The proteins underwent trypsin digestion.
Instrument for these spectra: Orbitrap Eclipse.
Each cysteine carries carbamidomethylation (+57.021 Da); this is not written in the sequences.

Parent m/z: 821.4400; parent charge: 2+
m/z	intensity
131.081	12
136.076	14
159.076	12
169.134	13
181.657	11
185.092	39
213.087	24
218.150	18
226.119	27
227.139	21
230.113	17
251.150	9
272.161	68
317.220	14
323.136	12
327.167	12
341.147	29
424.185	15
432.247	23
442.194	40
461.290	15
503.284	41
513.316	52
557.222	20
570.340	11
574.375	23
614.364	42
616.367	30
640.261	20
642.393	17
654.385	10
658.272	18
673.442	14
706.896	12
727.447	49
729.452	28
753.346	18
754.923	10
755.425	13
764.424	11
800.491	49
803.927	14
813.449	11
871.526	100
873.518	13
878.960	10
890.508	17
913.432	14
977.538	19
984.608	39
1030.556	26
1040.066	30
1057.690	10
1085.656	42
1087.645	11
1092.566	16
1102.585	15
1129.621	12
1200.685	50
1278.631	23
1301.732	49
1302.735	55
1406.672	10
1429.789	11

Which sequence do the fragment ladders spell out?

Given a precursor m/z of 821.4400 and a charge of 2+, the neutral mass equals 1640.865 Da.

y ladder from the C-terminus, baseline water + proton = 19.018:
y2 218.150: +199.132 = a gap, perhaps A + K
y3 317.220: +99.070 = V
y4 432.247: +115.027 = D
y5 503.284: +71.037 = A
y6 616.367: +113.083 = L/I
y7 729.452: +113.085 = L/I
y8 800.491: +71.039 = A
y9 871.526: +71.035 = A
y10 984.608: +113.082 = L/I
y11 1085.656: +101.048 = T
y12 1200.685: +115.029 = D
y13 1301.732: +101.047 = T
y14 1429.789: +128.057 = Q
Interval from the last y ion to the full peptide (MH+): 212.08 = a gap, perhaps D + P

b series, read from the N-terminus, beginning at a proton (1.007):
b2 213.087: +212.080 = a gap, perhaps D + P
b3 341.147: +128.060 = Q
b4 442.194: +101.047 = T
b5 557.222: +115.028 = D
b6 658.272: +101.050 = T
b 913.432: +255.160 = a gap, perhaps R + V

Together the steps give <212.080>QTDTLAALLADV<199.132>, with each open stretch written as its mass. Any L could be I.

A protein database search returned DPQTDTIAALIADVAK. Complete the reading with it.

- DP: calculated 212.080, observed 212.080
- AK: calculated 199.132, observed 199.132
Calculated mass 1640.862 Da; observed 1640.865 Da.

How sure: very high, 99%
Fragment assignments: 218.150: y2, 317.220: y3, 432.247: y4, 503.284: y5, 616.367: y6, 729.452: y7, 800.491: y8, 871.526: y9, 984.608: y10, 1085.656: y11, 1200.685: y12, 1301.732: y13, 1429.789: y14, 213.087: b2, 341.147: b3, 442.194: b4, 557.222: b5, 658.272: b6, 913.432: b9, 754.923: y15-H2O²⁺, 323.136: b3-H2O, 424.185: b4-H2O, 640.261: b6-H2O, 753.346: b7-H2O, 185.092: a2, 226.119: internal-PQ, 230.113: internal-QT, 327.167: internal-PQT, 755.425: y15-H2O²⁺ iso1, 1302.735: y13 iso1